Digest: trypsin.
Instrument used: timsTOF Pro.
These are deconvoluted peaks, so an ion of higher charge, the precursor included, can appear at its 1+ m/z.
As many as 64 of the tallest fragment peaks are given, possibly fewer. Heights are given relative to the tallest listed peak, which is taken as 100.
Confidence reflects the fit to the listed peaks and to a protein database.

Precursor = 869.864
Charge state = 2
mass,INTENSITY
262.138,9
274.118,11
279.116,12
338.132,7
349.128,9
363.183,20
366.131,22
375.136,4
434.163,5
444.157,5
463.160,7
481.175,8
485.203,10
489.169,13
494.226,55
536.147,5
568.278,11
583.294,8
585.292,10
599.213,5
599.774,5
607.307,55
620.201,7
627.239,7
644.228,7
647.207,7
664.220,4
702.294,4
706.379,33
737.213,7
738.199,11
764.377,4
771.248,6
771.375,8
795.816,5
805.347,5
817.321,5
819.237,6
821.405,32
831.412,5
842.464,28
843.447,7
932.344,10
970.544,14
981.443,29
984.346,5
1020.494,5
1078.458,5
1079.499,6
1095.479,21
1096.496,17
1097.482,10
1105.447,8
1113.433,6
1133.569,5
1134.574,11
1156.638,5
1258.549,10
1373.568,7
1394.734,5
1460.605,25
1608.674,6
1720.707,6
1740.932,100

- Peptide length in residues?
  Its length is 14 residues.

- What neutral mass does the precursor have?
  A neutral mass of 1737.713 Da follows from (m/z − 1.00728) × 2.

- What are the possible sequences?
  MFSDYNC(+57.02)DVLMTDK - 0.99

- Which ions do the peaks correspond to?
  262.138 = y2, 279.116 = b2, 363.183 = y3, 366.131 = internal SDY, 463.160 = b4-H2O, 481.175 = b4, 494.226 = y4, 607.307 = y5, 644.228 = b5, 706.379 = y6, 795.816 = y13-NH3²⁺, 821.405 = y7, 981.443 = y8, 1078.458 = y9-NH3, 1095.479 = y9, 1258.549 = y10, 1373.568 = y11, 1460.605 = y12

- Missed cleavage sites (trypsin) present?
  No missed cleavages.

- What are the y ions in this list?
  y2, y3, y4, y5, y6, y7, y8, y9, y10, y11 and y12.

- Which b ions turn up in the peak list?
  b2, b4 and b5.